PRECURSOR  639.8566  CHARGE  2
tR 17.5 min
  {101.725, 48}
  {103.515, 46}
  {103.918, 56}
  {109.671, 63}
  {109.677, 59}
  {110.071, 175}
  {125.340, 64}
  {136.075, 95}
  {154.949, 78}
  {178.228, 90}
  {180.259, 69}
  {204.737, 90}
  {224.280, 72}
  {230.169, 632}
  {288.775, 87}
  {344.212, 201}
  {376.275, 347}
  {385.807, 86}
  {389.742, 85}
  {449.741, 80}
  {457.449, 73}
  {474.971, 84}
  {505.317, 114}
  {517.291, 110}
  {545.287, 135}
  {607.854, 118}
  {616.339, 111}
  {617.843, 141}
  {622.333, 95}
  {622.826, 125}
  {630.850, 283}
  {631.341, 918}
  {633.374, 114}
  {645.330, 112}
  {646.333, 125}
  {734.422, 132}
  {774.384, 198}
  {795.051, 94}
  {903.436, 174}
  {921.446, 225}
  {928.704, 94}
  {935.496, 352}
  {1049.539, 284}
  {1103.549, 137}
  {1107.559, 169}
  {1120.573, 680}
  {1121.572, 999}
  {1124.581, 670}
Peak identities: precursor-NH3²⁺ at 631.341; tag ion at 230.169; y6 at 935.496; y1 at 376.275; precursor-H2O²⁺ at 630.850; b1 at 344.212; b5 at 774.384; b6 at 903.436; b3 at 545.287; y4 at 734.422; b4 at 646.333; y2 at 505.317; y3 at 633.374; a3 at 517.291
Peptide matches: {"[TMT6plex]-NSNTQEK[TMT6plex]": 0.99}
Modifications: a TMT 6/10/11-plex tag on the N-terminus and a TMT 6/10/11-plex tag on K7 | Calculated monoisotopic mass: 1277.6981 Da | Bond coverage: 5 of 6 | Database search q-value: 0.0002 | Species: Felis catus | Measured neutral mass: 1277.699 Da | Order not fixed by the main ion series: S2-N3

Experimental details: The sample originates from Felis catus. Conditions of this sample: material: kidney cortex. Proteins were digested with trypsin. MS instrument: Orbitrap Fusion Lumos.